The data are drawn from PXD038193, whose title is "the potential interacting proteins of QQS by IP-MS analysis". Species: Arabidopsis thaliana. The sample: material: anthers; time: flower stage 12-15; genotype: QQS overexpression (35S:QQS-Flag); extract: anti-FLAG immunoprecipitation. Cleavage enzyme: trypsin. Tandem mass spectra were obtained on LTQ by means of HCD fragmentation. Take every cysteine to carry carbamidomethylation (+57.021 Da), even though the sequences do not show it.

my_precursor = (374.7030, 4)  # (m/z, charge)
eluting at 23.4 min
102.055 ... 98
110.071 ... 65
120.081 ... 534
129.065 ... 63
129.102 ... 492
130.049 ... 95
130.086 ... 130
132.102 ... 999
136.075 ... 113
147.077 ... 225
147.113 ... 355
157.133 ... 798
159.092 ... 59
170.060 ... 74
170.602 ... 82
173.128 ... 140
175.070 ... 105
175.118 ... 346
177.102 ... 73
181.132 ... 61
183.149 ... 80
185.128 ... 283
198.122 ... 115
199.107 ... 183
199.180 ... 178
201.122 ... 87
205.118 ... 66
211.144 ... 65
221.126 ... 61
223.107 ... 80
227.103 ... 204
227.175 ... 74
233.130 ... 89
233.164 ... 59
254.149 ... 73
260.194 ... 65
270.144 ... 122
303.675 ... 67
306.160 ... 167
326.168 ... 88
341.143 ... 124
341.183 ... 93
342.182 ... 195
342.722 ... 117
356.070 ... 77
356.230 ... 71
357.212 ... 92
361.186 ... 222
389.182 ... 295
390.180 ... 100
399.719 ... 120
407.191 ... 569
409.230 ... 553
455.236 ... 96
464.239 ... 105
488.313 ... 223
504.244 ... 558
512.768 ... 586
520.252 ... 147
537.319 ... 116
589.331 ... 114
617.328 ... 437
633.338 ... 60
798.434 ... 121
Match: AISSLPENFKPHR
Match confidence: 90%
PTMs: none; Intensity explained: 36%; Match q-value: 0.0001; Observed mass: 1494.783 Da
Marked peaks: 102.055 -> immonium E | 110.071 -> immonium H | 120.081 -> immonium F | 157.133 -> a_2 | 175.118 -> y_1 | 185.128 -> b_2 | 205.118 -> y_3^2+ | 254.149 -> b_3-H2O | 341.143 -> internal PEN | 341.183 -> b_4-H2O | 342.182 -> y_8^3+ | 399.719 -> y_6^2+ | 409.230 -> y_3 | 455.236 -> y_7-H2O^2+ | 464.239 -> y_7^2+ | 512.768 -> y_8^2+ | 537.319 -> y_4 | 798.434 -> y_6